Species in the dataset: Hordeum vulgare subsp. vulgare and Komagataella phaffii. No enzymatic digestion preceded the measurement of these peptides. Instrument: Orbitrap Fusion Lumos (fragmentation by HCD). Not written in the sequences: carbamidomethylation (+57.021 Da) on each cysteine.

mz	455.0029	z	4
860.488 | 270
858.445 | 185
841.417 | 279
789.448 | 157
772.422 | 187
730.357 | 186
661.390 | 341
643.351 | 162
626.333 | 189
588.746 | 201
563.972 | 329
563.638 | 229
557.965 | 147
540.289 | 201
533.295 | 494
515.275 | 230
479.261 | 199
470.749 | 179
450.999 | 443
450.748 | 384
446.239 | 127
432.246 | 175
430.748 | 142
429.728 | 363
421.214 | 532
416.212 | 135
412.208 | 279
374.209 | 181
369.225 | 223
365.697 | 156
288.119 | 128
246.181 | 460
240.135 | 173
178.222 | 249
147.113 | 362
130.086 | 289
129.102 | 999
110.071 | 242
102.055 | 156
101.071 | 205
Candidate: KTRDAASQVAQKTGEVK
Estimated probability: 0.99
PTMs: none
Chemical formula: C75H133N25O27
Calculated monoisotopic mass: 1815.9803 Da
Error: +1.2 ppm
Matched intensity: 79%
Cleavages seen: 11 of 16
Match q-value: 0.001
Precursor neutral mass: 1815.982 Da
Peak annotations:
ion	m/z
Q immonium	101.071
E immonium	102.055
y1-H2O	129.102
y1-NH3	130.086
y1	147.113
y2	246.181
internal TGE	288.119
b7++	365.697
b3-NH3	369.225
internal KTGE	416.212
b8-NH3++	421.214
b8++	429.728
y8++	430.748
y4	432.246
prec-NH3++++	450.748
prec-NH3++++ iso1	450.999
b9-NH3++	470.749
b9++	479.261
y5	533.295
y16+++	563.638
y16+++ iso1	563.972
b6-NH3	626.333
b6	643.351
y6	661.390
y7-NH3	772.422
y7	789.448
b8-NH3	841.417
b8	858.445
y8	860.488